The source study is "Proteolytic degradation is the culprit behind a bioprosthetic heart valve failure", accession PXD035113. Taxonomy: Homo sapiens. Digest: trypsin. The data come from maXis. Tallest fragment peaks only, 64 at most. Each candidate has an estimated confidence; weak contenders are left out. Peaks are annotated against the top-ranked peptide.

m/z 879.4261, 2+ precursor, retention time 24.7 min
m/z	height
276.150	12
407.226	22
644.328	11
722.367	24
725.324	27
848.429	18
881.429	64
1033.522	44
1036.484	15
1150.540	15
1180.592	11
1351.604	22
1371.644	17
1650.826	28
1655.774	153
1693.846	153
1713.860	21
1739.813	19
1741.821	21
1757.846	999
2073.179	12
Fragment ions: 407.226 y(3) +YPK, 722.367 y(6) +LSD, 1033.522 y(9) +PVD, 1180.592 y(10) +F, 725.324 b(6), 1036.484 b(9) +PVD, 1351.604 b(12) +LSD
Call: KM[Oxidation]TSNFPVDLSDYPK [90%]
Calculated mass: 1756.8342 Da | Precursor mass error: +2.0 ppm | Share of listed intensity explained: 10% | Backbone bonds with an ion: 4 of 14 | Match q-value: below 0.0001 | Protein match: Apolipoprotein B-100 (APOB, P04114) | Protein positions: 1188-1202 | Taxon: Homo sapiens | Observed mass: 1756.838 Da | Order taken from the database: K1-N5, P7-D9, L10-D12, Y13-K15